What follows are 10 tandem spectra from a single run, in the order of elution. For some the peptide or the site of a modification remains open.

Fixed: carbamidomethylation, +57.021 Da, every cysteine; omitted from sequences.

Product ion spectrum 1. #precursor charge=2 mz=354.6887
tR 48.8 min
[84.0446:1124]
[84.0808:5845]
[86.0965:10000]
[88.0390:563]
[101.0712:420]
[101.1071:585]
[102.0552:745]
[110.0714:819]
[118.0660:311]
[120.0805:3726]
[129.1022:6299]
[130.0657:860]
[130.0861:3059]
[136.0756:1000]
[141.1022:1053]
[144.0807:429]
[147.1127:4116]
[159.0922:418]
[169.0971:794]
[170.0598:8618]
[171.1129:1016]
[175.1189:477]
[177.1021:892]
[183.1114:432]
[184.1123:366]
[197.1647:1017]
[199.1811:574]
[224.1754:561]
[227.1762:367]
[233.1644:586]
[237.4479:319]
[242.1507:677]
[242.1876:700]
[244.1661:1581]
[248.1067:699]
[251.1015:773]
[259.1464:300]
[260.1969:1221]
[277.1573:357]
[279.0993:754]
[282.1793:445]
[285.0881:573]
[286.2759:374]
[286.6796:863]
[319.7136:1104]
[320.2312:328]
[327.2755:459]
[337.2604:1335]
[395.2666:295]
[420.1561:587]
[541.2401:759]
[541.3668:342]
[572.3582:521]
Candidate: not identified
Observed mass: 707.363 Da

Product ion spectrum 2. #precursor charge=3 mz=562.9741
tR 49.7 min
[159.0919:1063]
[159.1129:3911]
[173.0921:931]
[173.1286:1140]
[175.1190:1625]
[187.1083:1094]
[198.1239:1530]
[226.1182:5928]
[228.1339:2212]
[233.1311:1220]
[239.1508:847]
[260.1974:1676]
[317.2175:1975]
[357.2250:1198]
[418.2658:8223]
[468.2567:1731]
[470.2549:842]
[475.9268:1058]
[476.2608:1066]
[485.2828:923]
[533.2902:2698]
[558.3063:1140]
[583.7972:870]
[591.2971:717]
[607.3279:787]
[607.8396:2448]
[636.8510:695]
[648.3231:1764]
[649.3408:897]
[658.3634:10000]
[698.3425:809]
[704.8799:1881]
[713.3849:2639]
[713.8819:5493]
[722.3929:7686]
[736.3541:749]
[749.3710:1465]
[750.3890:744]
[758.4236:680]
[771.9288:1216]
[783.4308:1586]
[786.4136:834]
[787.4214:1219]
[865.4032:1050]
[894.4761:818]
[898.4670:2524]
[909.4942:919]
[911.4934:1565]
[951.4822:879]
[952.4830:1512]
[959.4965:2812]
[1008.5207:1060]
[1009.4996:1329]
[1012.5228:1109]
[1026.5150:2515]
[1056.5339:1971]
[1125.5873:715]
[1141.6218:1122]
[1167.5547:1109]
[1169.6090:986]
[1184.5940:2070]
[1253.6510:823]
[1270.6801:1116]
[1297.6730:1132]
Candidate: unidentified
Observed mass: 1685.900 Da

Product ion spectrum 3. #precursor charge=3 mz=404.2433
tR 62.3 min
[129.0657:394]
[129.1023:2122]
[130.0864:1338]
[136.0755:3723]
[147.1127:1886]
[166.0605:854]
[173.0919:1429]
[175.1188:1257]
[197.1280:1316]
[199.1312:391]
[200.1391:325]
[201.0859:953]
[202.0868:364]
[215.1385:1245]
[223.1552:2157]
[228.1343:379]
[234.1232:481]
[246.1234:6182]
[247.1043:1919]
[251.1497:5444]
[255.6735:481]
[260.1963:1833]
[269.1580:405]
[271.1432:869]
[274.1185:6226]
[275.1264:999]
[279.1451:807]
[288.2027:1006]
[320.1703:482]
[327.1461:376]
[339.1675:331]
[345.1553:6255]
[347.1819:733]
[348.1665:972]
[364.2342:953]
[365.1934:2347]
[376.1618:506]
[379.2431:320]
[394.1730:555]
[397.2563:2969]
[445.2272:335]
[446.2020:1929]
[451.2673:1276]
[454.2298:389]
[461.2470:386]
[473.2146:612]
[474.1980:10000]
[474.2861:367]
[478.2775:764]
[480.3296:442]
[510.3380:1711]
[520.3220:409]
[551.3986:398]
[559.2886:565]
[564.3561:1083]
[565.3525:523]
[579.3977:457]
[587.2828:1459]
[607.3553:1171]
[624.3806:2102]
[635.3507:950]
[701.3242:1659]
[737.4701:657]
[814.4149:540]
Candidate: unidentified
Observed mass: 1209.708 Da

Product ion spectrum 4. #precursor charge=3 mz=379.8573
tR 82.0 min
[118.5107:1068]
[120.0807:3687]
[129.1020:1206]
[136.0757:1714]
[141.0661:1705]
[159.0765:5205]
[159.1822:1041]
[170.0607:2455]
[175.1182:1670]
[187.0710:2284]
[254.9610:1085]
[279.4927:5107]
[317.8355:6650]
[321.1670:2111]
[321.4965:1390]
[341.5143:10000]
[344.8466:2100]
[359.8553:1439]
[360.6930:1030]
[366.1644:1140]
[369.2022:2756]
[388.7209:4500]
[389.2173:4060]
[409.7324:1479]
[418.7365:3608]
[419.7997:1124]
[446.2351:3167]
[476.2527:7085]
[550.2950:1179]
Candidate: unknown
Observed mass: 1136.550 Da

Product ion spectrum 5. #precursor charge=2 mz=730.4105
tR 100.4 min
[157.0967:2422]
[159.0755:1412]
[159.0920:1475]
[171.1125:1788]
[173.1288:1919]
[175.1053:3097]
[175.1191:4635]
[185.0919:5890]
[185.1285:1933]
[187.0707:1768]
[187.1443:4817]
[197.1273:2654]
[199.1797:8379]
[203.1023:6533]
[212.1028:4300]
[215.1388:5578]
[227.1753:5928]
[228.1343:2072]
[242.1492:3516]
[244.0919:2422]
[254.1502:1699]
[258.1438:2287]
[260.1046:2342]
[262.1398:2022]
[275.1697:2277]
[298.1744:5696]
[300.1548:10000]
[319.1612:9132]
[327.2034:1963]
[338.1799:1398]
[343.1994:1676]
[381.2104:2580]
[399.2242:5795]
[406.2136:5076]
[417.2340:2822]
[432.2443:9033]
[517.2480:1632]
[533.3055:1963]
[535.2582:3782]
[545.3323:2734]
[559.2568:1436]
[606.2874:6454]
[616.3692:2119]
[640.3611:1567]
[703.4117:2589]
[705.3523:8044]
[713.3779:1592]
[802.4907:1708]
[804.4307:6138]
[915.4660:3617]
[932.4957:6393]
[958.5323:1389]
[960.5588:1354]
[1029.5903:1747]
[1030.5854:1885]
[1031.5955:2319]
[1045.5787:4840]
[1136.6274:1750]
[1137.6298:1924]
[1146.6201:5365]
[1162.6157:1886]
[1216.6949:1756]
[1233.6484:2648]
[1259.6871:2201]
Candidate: ILAGSTDVGLWVTK (prob. 0.65) or another sequence or form (prob. 0.35)
Observed mass: 1458.806 Da
Explained peaks:
m/z 159.0920: Imm-W
m/z 199.1797: a2
m/z 227.1753: b2
m/z 533.3055: y4
m/z 703.4117: y6
m/z 802.4907: y7
m/z 1162.6157: y11
m/z 1233.6484: y12
Likely also present: TTLTLQVVAEMQK (2+), giving b2 203.1023, y2 275.1697, y3 406.2136, b4 417.2340, y4 535.2582, y5 606.2874, y7 804.4307, y10 1146.6201

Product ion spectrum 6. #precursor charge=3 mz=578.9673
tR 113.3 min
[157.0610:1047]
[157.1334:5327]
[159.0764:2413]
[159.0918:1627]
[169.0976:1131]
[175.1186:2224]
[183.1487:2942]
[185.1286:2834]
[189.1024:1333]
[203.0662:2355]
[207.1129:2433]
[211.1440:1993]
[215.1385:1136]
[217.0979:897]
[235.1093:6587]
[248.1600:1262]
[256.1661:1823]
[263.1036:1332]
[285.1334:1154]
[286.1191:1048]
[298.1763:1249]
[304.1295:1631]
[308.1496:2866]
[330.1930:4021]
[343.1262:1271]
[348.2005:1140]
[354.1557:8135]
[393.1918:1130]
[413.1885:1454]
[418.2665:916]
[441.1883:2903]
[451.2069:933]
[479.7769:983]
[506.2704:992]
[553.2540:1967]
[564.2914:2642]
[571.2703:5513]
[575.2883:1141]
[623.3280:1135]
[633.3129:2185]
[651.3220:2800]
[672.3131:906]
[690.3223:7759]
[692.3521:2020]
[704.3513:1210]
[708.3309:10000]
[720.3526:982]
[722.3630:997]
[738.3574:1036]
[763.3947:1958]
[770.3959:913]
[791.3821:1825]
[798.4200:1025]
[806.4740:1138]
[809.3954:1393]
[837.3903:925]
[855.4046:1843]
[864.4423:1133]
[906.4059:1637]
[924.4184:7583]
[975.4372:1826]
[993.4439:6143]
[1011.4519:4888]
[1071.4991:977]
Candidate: AIAALTDSGATALWMSR (prob. 0.90)
Mass error: +1.7 ppm
Observed mass: 1733.880 Da
Explained peaks:
m/z 157.1334: a2
m/z 159.0918: Imm-W
m/z 175.1186: y1
m/z 185.1286: b2
m/z 256.1661: b3
m/z 393.1918: y3
m/z 692.3521: y5
m/z 763.3947: y6
m/z 864.4423: y7

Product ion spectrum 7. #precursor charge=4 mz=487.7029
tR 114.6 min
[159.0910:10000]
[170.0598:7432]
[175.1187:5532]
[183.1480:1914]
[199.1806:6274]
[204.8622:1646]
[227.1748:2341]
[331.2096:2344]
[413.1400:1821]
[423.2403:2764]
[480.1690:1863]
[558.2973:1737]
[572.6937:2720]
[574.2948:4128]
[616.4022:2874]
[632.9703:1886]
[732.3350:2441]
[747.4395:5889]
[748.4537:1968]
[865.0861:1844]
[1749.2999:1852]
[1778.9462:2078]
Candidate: no confident match
Observed mass: 1946.782 Da

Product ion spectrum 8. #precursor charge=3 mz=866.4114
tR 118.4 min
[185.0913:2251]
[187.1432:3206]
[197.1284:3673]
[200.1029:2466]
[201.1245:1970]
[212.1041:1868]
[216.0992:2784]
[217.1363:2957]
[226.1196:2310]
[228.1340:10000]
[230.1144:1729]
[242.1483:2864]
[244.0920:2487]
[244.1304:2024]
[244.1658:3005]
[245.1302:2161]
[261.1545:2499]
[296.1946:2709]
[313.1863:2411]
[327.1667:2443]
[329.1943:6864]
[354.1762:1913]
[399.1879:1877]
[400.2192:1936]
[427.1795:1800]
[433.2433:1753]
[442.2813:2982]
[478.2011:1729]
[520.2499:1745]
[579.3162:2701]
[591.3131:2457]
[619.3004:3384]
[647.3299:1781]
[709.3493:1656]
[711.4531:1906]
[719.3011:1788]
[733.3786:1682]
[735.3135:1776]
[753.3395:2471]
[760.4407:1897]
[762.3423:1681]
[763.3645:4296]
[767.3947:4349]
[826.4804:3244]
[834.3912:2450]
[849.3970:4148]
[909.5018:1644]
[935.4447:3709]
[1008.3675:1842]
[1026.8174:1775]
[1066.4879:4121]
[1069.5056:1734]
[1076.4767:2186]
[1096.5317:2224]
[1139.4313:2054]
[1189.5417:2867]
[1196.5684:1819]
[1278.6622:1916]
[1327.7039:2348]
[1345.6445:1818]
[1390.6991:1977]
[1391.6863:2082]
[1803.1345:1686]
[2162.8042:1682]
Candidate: WDSTYTPPAAVQTLMTAGDASATNK (prob. 0.90)
Mass error: +0.3 ppm
Observed mass: 2596.212 Da
Explained peaks:
m/z 244.1304: y2-NH3
m/z 261.1545: y2
m/z 433.2433: y4
m/z 591.3131: y6
m/z 763.3645: y8
m/z 834.3912: y9
m/z 935.4447: y10
m/z 1066.4879: y11
m/z 1096.5317: y22-NH3^2+
m/z 1189.5417: b11

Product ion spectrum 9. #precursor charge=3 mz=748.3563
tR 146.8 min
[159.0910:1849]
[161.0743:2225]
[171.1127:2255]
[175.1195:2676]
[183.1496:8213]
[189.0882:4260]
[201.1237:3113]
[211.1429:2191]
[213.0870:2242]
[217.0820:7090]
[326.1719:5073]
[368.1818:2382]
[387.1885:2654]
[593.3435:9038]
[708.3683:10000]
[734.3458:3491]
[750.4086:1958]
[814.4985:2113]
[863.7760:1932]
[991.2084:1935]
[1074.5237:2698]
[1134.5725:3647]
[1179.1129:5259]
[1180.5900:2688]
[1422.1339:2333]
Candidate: not identified
Observed mass: 2242.047 Da

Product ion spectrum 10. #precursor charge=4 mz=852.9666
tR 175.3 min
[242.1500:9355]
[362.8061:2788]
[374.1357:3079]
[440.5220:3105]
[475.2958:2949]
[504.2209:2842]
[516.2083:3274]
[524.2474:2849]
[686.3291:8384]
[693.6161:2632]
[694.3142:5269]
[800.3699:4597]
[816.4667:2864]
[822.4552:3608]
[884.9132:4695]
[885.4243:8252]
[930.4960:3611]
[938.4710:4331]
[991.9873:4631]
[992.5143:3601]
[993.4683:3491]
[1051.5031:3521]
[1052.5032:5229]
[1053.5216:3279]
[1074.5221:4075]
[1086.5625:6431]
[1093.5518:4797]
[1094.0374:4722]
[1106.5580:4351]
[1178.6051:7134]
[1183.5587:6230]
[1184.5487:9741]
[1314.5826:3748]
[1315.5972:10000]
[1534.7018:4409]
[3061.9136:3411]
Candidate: AHVEQELADITIYLTQLVTALGVDLDAAVQAK (prob. 0.60) or another sequence or form (prob. 0.40)
Observed mass: 3407.837 Da
Explained peaks:
m/z 694.3142: b6
m/z 930.4960: y9
m/z 993.4683: b9
m/z 1086.5625: y11
m/z 1106.5580: b10

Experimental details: This one is from Cupriavidus metallidurans CH34. The sample: medium: Tris-buffered mineral salt medium with sodium gluconate. The sample was digested using trypsin. Instrument: Orbitrap Exploris 480; fragmentation: HCD.